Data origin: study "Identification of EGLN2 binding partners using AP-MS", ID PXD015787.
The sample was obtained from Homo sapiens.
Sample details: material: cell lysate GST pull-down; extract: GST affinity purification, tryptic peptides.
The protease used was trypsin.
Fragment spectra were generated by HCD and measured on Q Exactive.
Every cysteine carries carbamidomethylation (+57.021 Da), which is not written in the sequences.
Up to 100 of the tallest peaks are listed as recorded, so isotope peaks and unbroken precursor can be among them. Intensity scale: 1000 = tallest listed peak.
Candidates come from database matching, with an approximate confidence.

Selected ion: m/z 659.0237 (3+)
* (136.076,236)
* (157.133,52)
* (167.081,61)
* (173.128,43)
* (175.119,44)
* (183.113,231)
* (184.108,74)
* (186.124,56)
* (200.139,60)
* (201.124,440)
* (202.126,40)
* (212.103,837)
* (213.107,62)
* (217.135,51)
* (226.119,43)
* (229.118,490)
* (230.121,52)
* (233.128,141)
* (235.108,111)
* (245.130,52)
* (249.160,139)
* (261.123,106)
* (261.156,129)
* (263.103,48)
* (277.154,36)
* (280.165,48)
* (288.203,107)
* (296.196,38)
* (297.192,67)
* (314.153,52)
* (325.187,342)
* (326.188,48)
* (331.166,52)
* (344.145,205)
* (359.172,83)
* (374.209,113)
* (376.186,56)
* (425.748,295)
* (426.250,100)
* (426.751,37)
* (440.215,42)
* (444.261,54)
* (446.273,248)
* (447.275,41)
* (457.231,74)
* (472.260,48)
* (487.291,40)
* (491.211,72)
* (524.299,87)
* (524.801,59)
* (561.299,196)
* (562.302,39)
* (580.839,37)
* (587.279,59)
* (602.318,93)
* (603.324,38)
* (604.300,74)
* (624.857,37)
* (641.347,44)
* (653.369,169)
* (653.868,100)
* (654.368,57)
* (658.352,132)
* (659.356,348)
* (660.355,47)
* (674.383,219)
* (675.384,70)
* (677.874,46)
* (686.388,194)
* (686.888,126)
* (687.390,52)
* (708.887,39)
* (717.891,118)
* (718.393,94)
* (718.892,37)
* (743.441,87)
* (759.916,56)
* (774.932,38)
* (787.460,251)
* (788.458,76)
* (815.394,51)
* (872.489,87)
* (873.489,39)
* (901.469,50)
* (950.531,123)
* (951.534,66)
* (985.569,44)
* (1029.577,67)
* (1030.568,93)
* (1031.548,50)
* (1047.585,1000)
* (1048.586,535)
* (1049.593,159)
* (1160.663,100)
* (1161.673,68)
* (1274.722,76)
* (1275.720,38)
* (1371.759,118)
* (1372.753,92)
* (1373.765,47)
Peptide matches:
* LDLDFPNLPYLLDGKNK: secure, 99%
Mods: none
Chemical formula: C92H143N21O27
Calculated monoisotopic mass: 1974.0462 Da
Precursor mass error: +1.5 ppm
Explained intensity: 74%
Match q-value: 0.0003
From protein: Glutathione S-transferase Mu 3 (GSTM3, P21266)
Protein's organism: Homo sapiens
Measured neutral mass: 1974.049 Da
Interpreted peaks:
1047.585  y9
212.103  internal-PN
1048.586  y9+i
229.118  b2
201.124  a2
325.187  internal-PNL
787.460  y7
446.273  y4
136.076  immonium Y
674.383  y6
344.145  internal-DLD
561.299  y5
686.388  y12²⁺
1049.593  y9+2i
233.128  internal-PY-CO
249.160  internal-YL-CO
261.156  y2
686.888  y12²⁺+i
950.531  y8
1371.759  y12
374.209  internal-LPY
235.108  internal-DF-CO
261.123  internal-PY
1160.663  y10
1030.568  y9-NH3
602.318  internal-PYLLD
1372.753  y12+i
524.299  y9²⁺
359.172  internal-FPN
788.458  y7+i
1274.722  y11
184.108  internal-PN-CO
604.300  b5
457.231  b4
491.211  internal-DLDF
675.384  y6+i
1161.673  y10+i
1029.577  y9-H2O
951.534  y8+i
213.107  internal-PN+i
524.801  y9²⁺+i
376.186  internal-LDF
759.916  y13²⁺
186.124  internal-GK
687.390  y12²⁺+2i
245.130  internal-FP
230.121  b2+i
217.135  internal-FP-CO
815.394  b7
472.260  internal-FPNL
263.103  internal-DF
326.188  internal-PNL+i
1373.765  y12+2i
677.874  y12-NH3²⁺
447.275  y4+i
487.291  internal-LPYL
202.126  a2+i
562.302  y5+i
603.324  internal-PYLLD+i
1275.720  y11+i
580.839  y10²⁺
277.154  internal-YL